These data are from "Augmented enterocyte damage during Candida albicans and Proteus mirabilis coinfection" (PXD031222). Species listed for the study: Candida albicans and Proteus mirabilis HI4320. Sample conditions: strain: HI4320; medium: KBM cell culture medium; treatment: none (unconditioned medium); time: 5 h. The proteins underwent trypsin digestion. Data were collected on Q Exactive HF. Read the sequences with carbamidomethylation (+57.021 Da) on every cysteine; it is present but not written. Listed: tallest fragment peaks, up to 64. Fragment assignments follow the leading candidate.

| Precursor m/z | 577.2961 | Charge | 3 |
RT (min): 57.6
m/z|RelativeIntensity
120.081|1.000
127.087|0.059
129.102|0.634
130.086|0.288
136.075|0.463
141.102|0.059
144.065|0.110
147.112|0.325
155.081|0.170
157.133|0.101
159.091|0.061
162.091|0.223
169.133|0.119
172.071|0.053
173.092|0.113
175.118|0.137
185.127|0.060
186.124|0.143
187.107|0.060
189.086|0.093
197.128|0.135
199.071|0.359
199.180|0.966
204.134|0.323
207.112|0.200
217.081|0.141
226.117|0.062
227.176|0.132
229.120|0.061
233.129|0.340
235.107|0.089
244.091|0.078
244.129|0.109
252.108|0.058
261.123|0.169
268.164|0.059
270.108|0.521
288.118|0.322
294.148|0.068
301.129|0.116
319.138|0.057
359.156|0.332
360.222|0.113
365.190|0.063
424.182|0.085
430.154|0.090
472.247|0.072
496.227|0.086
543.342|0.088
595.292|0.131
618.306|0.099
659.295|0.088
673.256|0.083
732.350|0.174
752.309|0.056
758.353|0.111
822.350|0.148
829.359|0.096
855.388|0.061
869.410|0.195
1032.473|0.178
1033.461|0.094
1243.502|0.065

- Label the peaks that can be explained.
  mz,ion
147.112,y1+
204.134,y2+
360.222,y4+
618.306,y6+
732.350,y7+
869.410,y8+
1032.473,y9+
227.176,b2+
129.102,y1-H2O+
130.086,y1-NH3+
186.124,y2-H2O+
187.107,y2-NH3+
472.247,y5-NH3+
199.180,a2+
226.117,int(TAA-H2O)
244.129,int(TAA)
270.108,int(DTA-H2O)
288.118,int(DTA)
359.156,int(DTAA)
430.154,int(NEEG)
136.075,immonium Y

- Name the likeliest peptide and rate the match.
  LIDTAAIYHNEEGVGK
Reliability: 99%
Alternatives: n/a

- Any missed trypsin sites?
  No.